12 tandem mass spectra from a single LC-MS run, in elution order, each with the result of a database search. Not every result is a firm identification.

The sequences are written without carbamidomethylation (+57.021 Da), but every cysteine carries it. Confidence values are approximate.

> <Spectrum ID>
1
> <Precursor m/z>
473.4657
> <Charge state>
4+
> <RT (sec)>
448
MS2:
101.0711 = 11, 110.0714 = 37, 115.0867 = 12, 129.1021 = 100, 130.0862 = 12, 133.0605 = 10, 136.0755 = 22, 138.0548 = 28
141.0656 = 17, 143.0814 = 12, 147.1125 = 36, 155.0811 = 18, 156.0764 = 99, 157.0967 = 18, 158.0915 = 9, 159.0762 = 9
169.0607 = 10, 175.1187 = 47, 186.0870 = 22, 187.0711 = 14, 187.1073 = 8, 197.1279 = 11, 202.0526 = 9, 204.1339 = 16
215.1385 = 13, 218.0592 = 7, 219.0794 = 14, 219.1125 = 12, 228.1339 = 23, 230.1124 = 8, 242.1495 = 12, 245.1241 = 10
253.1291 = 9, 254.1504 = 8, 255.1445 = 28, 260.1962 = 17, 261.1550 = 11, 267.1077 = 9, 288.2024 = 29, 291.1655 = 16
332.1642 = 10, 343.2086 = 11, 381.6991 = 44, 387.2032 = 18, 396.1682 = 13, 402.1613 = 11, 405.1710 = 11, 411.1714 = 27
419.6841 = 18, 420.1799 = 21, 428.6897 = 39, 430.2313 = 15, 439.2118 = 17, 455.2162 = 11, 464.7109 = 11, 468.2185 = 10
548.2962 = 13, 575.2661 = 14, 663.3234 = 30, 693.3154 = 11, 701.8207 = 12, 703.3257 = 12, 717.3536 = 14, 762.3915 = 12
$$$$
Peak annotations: nothing assigned
Ranking: no peptide assigned

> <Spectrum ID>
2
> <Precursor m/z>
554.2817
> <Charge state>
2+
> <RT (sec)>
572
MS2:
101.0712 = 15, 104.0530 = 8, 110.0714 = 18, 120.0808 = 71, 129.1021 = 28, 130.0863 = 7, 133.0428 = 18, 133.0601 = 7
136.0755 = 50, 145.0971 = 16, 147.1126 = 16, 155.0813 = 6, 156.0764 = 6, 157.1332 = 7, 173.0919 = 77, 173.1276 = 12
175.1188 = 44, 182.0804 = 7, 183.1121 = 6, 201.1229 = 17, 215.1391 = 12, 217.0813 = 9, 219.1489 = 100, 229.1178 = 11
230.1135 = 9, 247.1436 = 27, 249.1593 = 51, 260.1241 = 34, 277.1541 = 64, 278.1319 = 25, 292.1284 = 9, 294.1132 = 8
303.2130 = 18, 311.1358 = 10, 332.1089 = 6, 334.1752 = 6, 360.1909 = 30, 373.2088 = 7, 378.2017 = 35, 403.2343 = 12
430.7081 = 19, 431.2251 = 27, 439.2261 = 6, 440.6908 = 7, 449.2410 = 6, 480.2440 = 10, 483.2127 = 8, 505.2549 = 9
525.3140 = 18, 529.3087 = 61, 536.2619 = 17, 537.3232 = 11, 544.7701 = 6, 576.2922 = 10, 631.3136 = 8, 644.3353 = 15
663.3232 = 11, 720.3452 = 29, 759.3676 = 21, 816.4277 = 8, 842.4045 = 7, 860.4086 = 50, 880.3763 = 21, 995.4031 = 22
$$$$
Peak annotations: nothing assigned
Ranking: none found

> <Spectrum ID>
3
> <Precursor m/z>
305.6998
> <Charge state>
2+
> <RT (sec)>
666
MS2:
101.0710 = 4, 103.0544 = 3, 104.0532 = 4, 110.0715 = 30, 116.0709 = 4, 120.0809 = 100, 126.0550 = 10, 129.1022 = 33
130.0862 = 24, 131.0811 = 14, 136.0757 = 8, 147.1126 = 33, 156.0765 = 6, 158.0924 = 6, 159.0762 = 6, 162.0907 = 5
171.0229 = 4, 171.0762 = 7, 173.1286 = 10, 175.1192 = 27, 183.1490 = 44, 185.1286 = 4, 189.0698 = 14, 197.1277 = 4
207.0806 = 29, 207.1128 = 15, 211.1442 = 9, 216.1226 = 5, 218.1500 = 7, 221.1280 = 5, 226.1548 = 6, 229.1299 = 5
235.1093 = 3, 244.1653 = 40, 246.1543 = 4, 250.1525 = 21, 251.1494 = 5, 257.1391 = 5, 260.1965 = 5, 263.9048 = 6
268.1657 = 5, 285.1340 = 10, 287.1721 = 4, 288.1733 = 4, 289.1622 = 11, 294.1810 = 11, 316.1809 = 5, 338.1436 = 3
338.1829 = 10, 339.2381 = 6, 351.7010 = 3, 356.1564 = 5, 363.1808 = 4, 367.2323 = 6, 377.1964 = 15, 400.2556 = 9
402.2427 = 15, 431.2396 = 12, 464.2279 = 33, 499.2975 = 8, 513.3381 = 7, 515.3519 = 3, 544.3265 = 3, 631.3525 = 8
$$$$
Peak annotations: nothing assigned
Ranking: unidentified

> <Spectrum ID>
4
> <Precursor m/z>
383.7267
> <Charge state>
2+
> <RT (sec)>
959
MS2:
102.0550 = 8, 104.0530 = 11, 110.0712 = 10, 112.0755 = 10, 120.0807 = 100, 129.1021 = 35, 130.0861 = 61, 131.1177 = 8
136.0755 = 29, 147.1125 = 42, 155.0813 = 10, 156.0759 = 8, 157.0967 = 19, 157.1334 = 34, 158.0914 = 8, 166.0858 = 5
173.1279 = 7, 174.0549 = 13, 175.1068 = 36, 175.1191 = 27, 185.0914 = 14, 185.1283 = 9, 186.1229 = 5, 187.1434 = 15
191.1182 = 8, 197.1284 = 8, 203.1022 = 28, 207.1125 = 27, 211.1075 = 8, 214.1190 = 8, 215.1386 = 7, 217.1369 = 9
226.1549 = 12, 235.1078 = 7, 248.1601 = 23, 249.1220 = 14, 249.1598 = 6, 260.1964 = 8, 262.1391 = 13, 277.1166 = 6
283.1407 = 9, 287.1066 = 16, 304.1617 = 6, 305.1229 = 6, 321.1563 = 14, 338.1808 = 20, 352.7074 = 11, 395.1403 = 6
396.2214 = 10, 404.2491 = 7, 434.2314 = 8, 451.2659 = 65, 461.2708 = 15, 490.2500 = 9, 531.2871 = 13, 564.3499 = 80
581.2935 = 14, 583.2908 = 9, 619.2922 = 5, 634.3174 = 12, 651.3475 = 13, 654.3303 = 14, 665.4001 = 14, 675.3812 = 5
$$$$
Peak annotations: 147.11 y1, 260.20 y2, 404.25 y4, 129.10 y1-H2O, 130.09 y1-NH3, 136.08 immonium Y
Ranking:
* KAYGSIK (prob. 25%)
* something unlisted (prob. 75%)

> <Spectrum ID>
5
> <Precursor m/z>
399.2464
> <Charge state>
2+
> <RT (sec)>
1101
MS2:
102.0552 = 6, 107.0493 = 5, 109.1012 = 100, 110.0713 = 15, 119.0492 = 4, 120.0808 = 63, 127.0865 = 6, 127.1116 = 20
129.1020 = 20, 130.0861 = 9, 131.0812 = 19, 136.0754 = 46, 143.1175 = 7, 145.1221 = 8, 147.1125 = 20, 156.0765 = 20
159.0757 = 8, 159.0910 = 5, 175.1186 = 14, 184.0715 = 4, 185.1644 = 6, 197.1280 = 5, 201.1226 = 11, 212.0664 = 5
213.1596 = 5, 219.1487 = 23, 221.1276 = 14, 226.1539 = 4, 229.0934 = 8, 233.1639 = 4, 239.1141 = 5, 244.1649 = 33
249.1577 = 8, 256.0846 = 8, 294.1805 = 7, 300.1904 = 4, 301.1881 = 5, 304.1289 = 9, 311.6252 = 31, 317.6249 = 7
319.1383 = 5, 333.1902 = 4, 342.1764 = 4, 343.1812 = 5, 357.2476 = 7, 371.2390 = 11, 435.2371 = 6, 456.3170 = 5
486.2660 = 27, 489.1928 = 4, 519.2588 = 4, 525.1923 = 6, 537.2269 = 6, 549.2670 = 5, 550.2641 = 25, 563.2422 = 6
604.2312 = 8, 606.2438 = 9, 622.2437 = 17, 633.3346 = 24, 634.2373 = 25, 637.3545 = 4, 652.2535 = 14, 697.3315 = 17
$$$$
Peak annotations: 147.11 y1, 244.16 y2, 357.25 y3, 456.32 y4, 229.09 b2, 342.18 b3, 129.10 y1-H2O, 130.09 y1-NH3, 226.15 y2-H2O, 212.07 b2-NH3
Ranking:
* NNIVIPK (prob. 85%)
* something unlisted (prob. 15%)

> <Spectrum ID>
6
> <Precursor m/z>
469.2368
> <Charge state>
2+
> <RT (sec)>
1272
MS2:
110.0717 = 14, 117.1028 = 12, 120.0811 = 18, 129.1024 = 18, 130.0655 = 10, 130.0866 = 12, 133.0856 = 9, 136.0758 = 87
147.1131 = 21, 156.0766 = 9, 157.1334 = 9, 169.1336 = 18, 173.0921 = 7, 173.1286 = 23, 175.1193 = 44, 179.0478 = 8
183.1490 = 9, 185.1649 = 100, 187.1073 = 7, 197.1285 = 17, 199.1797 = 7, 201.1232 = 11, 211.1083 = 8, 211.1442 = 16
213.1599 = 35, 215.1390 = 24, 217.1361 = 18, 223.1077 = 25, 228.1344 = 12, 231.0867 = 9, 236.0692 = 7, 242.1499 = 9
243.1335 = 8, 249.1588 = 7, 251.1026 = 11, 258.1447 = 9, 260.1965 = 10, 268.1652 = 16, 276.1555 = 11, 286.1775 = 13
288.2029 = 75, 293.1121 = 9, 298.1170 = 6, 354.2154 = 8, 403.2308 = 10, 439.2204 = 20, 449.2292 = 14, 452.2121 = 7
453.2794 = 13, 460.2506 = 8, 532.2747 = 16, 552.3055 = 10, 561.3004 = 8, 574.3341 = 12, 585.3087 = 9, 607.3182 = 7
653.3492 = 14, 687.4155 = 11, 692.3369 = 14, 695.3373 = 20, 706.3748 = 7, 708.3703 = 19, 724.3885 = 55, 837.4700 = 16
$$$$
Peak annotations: 175.12 y1, 288.20 y2, 403.23 y3, 532.27 y4, 695.34 y5, 243.13 b2, 215.14 a2, 136.08 immonium Y
Ranking:
* ELYEDLR (prob. 85%)
* something unlisted (prob. 15%)

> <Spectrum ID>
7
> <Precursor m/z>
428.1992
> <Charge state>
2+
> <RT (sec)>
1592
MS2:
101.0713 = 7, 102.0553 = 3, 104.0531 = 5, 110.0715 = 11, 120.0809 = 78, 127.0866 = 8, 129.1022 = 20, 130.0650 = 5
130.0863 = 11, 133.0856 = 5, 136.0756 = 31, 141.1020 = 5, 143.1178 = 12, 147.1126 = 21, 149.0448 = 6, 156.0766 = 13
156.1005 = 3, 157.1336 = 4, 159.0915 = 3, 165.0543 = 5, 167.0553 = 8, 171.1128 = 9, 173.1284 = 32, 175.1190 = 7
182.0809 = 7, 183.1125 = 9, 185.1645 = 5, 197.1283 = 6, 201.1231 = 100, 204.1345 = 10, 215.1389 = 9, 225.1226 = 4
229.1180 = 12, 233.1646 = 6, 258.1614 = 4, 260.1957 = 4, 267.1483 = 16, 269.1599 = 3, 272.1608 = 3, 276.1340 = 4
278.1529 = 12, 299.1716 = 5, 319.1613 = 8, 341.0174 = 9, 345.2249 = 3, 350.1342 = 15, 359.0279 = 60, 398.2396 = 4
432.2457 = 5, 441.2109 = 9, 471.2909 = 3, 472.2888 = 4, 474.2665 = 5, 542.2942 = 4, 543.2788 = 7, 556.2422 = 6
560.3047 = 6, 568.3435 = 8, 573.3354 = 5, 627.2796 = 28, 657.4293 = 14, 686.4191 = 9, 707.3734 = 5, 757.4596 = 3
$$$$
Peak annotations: 147.11 y1, 278.15 y2, 556.24 y4, 627.28 y5, 229.12 b2, 129.10 y1-H2O, 130.09 y1-NH3, 201.12 a2, 272.16 a3, 350.13 int. ADY, 104.05 immonium M, 136.08 immonium Y
Ranking:
* DLADYMK (prob. 80%)
* something unlisted (prob. 20%)

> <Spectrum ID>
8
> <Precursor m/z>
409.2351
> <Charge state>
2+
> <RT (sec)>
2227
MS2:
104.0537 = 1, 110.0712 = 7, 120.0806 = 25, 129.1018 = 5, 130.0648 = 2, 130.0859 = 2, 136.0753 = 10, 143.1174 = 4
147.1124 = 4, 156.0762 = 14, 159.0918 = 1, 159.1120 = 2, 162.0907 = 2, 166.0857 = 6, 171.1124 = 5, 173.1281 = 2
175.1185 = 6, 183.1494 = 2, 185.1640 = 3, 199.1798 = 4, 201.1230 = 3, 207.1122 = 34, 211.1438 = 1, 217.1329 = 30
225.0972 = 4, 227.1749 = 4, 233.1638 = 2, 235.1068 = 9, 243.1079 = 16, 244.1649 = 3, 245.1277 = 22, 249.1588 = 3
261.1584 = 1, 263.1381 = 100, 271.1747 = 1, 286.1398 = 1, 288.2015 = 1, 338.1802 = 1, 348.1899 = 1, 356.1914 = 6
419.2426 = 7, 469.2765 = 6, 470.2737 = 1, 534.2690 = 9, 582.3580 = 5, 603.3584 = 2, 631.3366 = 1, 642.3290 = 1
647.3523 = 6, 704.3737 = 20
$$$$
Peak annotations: 175.12 y1, 288.20 y2, 419.24 y3, 534.27 y4, 647.35 y5, 704.37 y6, 171.11 b2, 271.17 y2-NH3, 143.12 a2, 104.05 immonium M
Ranking:
* LGLDMLR (prob. 90%)

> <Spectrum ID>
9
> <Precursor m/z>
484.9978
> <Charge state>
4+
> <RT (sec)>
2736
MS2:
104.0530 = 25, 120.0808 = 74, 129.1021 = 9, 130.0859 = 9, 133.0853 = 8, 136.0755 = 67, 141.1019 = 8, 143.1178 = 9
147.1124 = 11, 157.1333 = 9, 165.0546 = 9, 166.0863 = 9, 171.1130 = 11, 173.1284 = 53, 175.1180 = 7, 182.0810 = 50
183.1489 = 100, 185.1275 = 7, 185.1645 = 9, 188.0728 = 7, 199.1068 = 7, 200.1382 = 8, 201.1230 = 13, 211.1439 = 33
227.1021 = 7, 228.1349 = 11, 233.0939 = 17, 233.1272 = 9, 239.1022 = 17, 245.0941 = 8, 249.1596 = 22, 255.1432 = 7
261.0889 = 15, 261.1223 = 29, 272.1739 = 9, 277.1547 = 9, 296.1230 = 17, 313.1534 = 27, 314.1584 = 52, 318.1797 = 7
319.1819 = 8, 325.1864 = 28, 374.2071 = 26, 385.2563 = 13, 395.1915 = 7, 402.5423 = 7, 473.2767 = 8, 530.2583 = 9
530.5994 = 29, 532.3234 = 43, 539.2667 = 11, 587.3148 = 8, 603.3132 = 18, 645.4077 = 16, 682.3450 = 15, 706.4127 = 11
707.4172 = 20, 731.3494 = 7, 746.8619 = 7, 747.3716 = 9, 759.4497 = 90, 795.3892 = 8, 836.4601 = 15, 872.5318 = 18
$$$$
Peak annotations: nothing assigned
Ranking: no peptide assigned

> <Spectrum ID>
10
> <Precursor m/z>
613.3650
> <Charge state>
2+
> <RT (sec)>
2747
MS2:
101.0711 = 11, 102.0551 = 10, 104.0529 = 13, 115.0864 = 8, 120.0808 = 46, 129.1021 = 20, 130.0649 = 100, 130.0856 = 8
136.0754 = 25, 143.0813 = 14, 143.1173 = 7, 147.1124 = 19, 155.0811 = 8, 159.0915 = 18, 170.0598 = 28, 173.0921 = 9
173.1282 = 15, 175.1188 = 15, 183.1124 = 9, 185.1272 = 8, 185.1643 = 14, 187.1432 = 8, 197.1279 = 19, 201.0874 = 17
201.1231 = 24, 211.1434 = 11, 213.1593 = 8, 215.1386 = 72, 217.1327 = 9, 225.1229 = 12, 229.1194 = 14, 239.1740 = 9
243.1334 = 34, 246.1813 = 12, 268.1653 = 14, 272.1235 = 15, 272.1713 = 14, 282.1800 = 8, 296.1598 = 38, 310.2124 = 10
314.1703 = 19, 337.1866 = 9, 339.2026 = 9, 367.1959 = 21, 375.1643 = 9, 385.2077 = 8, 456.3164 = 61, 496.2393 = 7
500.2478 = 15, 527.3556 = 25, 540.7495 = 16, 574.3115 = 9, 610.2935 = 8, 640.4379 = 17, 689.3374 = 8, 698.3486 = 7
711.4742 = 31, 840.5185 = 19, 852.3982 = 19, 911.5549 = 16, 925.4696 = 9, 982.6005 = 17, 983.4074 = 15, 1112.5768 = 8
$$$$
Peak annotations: nothing assigned
Ranking: none found
Part of the spectrum fits: ELAAEALAPLVK (2+), giving 147.11 y1, 243.13 b2, 246.18 y2, 314.17 b3, 385.21 b4, 456.32 y4, 527.36 y5, 640.44 y6, 711.47 y7, 840.52 y8, 911.55 y9

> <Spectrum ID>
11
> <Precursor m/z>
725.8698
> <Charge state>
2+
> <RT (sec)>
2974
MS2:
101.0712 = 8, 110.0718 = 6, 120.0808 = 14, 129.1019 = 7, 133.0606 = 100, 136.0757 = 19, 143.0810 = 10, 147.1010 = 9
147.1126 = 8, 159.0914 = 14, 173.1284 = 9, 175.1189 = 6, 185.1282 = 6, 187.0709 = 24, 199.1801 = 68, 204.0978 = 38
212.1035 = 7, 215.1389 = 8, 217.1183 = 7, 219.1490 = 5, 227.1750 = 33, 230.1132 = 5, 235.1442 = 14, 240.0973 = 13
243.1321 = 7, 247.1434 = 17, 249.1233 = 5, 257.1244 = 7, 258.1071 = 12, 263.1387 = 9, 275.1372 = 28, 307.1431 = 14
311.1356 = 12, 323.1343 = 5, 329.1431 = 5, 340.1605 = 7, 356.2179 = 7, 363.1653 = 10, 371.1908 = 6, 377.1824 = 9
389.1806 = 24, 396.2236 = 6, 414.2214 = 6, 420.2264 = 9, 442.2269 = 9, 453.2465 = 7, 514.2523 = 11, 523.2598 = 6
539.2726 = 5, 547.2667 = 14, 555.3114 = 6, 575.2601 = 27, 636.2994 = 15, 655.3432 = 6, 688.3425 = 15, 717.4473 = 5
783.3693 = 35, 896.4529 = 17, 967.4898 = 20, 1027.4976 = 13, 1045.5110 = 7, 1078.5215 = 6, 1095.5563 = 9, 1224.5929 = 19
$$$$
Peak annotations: nothing assigned
Ranking: no confident match

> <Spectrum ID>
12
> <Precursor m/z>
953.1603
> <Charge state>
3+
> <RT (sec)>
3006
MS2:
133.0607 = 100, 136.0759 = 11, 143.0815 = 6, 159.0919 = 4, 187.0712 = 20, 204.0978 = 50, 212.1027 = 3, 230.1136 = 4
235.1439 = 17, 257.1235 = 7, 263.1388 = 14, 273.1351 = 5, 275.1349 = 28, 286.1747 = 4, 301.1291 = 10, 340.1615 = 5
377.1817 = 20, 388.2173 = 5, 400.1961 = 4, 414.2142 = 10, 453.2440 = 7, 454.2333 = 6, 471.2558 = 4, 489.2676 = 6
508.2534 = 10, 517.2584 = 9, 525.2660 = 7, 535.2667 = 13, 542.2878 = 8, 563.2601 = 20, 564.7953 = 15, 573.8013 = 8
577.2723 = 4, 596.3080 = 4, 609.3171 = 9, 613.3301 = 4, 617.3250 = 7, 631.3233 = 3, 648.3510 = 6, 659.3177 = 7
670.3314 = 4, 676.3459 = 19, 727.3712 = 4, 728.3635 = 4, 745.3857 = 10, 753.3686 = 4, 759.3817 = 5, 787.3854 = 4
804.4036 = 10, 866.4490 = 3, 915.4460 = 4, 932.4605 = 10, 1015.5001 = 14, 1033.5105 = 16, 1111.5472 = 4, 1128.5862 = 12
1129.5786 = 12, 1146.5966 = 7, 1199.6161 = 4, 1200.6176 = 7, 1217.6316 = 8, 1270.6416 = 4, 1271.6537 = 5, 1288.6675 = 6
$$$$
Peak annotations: nothing assigned
Ranking: no peptide assigned

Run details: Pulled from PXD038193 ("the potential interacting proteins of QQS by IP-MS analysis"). The specimen is from Arabidopsis thaliana. The study looks for proteins that interact with QQS in Arabidopsis anthers at flower stages 12-15. Anthers from plants overexpressing tagged QQS (35S:QQS-Flag or 35S:QQS-GFP) and from wild type were immunoprecipitated with anti-FLAG or anti-GFP and analysed by MS. Wild type serves as the background control for each tag. Sample conditions: material: anthers; time: flower stage 12-15; genotype: QQS overexpression (35S:QQS-GFP); extract: anti-GFP immunoprecipitation. Protease for the digest: trypsin. The mass spectrometer used was LTQ, with HCD as the fragmentation method.